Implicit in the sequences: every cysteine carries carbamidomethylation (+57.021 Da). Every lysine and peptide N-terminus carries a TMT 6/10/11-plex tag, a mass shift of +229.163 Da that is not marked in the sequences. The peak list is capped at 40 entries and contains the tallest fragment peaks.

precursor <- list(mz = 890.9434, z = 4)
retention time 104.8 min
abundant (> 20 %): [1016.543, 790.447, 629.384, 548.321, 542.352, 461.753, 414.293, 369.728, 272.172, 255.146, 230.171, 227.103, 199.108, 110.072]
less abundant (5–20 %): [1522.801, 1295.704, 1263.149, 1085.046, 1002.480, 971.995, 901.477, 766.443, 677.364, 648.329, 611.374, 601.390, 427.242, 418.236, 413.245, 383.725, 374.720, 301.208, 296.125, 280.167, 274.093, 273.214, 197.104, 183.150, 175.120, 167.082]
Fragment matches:
m/z 175.120: y1
m/z 272.172: y2
m/z 548.321: y4
m/z 677.364: y5
m/z 790.447: y6
m/z 1016.543: y8
m/z 301.208: b1
m/z 414.293: b2
m/z 542.352: b3
m/z 629.384: b4
m/z 766.443: b5
m/z 383.725: b5^2
m/z 427.242: b6^2
m/z 255.146: y2-NH3
m/z 901.477: y7-H2O
m/z 1295.704: y11-H3PO4
m/z 611.374: b4-H2O
m/z 374.720: b5-H2O^2
m/z 418.236: b6-H2O^2
m/z 461.753: b7-H2O^2
m/z 273.214: a1
m/z 601.390: a4
m/z 199.108: internal-PE-CO
m/z 227.103: internal-PE
m/z 1002.480: internal-PECKEE
m/z 110.072: imm. H
m/z 230.171: intact tag
Sequence: ALQSHSSPECKEEPEPLS(+79.97)PELEYIPR - 0.65 / ALQSHSS(+79.97)PECKEEPEPLSPELEYIPR - 0.25 / ALQSHS(+79.97)SPECKEEPEPLSPELEYIPR - 0.05
Localization is not certain.
Source protein: Probable thioesterase PNKD (Pnkd, Q69ZP3)
Protein positions: 40-65
Protein's organism: Mus musculus
Measured neutral mass: 3559.744 Da

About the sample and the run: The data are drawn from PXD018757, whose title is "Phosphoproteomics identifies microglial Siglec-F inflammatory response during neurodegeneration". The biological material was derived from Mus musculus. Recorded for this sample: method: TMT labelled, phosphopeptide enrichment, LC-MS/MS. Proteolytic enzyme: trypsin. MS/MS fragmentation: HCD.